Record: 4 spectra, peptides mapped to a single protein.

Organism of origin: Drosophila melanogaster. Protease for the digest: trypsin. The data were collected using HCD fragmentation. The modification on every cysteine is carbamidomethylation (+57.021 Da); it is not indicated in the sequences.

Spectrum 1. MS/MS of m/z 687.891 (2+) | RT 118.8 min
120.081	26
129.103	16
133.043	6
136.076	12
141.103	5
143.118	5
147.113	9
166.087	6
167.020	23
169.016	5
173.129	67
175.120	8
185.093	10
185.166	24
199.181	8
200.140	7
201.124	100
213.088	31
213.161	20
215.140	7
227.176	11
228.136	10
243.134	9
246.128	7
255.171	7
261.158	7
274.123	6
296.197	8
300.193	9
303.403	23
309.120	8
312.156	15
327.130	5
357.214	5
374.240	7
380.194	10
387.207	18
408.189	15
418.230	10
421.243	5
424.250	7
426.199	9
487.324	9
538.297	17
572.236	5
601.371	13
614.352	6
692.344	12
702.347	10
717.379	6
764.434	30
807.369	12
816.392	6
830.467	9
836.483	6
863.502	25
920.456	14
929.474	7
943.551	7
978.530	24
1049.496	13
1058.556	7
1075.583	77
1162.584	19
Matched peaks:
  147.113 y1 +K
  374.240 y3 +NL
  487.324 y4 +L
  601.371 y5 +N
  764.434 y6 +Y
  863.502 y7 +V
  978.530 y8 +D
  1075.583 y9 +P
  538.297 y9++
  201.124 b2 +SL
  300.193 b3 +V
  129.103 y1-H2O
  357.214 y3-NH3
  1058.556 y9-NH3
  173.129 a2
  185.093 PD-CO internal
  185.166 LV-CO internal
  200.140 NL-CO internal
  213.088 PD internal
  213.161 LV internal
  228.136 NL internal
  312.156 VPD internal
  702.347 PDVYNL internal
  136.076 Imm-Y
Candidates, best first: {"SLVPDVYNLNLK": 0.99}

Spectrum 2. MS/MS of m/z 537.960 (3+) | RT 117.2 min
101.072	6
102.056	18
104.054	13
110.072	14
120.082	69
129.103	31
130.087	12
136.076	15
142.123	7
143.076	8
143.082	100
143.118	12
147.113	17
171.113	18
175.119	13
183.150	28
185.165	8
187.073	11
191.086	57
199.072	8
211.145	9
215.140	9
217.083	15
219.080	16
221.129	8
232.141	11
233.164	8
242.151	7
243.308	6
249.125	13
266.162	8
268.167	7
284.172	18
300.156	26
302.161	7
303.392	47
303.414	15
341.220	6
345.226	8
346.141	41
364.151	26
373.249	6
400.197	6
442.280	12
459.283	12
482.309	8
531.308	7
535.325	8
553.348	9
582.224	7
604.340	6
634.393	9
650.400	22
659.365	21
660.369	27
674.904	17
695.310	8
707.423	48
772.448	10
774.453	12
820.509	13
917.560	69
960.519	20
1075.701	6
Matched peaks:
  147.113 y1 +K
  284.172 y2 +H
  482.309 y4 +VV
  553.348 y5 +A
  650.400 y6 +P
  707.423 y7 +G
  820.509 y8 +L
  917.560 y9 +P
  459.283 y9++
  219.080 b2 +SM
  582.224 b5 +DTF
  695.310 b6 +L
  129.103 y1-H2O
  130.087 y1-NH3
  266.162 y2-H2O
  191.086 a2
  268.167 PLG internal
  346.141 DTF-H2O internal
  364.151 DTF internal
  535.325 PLGPAV internal
  104.054 Imm-M
  110.072 Imm-H
  120.082 Imm-F
Candidates, best first: {"SMDTFLPLGPAVVHK": 0.99}

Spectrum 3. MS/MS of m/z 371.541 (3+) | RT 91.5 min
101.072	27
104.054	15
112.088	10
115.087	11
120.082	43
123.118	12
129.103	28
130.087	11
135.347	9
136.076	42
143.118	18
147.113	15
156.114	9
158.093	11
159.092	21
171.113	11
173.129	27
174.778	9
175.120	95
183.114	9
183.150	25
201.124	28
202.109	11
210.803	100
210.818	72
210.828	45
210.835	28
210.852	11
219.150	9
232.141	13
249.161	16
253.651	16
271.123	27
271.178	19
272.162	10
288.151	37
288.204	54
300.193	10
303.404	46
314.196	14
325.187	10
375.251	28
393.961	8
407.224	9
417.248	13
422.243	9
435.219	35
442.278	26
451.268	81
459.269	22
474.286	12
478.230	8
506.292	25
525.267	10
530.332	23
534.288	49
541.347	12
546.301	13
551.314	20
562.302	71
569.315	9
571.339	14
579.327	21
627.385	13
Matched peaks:
  175.120 y1 +R
  288.204 y2 +L
  451.268 y3 +Y
  579.327 y4 +Q
  288.151 b2 +MR
  435.219 b3 +F
  534.288 b4 +V
  158.093 y1-NH3
  271.178 y2-NH3
  562.302 y4-NH3
  271.123 b2-NH3
  407.224 a3
  506.292 a4
  101.072 Imm-Q
  104.054 Imm-M
  112.088 Imm-R-NH3
  120.082 Imm-F
  136.076 Imm-Y
Candidates, best first: {"MRFVQYLR": 0.99}

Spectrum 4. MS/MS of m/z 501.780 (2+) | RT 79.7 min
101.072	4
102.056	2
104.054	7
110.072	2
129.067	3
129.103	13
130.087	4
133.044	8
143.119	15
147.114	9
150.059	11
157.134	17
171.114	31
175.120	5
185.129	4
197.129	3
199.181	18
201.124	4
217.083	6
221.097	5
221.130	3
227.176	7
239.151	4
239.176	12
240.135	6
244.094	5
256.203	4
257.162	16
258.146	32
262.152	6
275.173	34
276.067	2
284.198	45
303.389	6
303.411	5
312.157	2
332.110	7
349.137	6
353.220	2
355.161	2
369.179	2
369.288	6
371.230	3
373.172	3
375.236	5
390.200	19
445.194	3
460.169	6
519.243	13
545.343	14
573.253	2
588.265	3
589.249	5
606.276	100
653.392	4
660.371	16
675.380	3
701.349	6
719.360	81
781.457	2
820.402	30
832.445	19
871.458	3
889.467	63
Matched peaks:
  147.114 y1 +K
  275.173 y2 +Q
  390.200 y3 +D
  519.243 y4 +E
  606.276 y5 +S
  719.360 y6 +L
  832.445 y7 +L
  889.467 y8 +G
  171.114 b2 +LG
  284.198 b3 +L
  129.103 y1-H2O
  130.087 y1-NH3
  257.162 y2-H2O
  258.146 y2-NH3
  373.172 y3-NH3
  588.265 y5-H2O
  589.249 y5-NH3
  701.349 y6-H2O
  871.458 y8-H2O
  143.119 a2
  256.203 a3
  199.181 LL-CO internal
  201.124 LS internal
  217.083 SE internal
  227.176 LL internal
  244.094 DQ internal
  332.110 SED internal
  371.230 GLLS internal
  445.194 LSED internal
  460.169 SEDQ internal
  101.072 Imm-Q
  102.056 Imm-E
Candidates, best first: {"LGLLSEDQK": 0.99}

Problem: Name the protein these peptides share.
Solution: GH23390p (Dmel\CG6028, Q95SI7).

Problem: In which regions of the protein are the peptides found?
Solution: MRFVQYLR (6-13), LGLLSEDQK (21-29), SMDTFLPLGPAVVHK (187-201), SLVPDVYNLNLK (202-213).

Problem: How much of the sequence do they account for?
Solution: 44 of 293 residues; coverage 15%.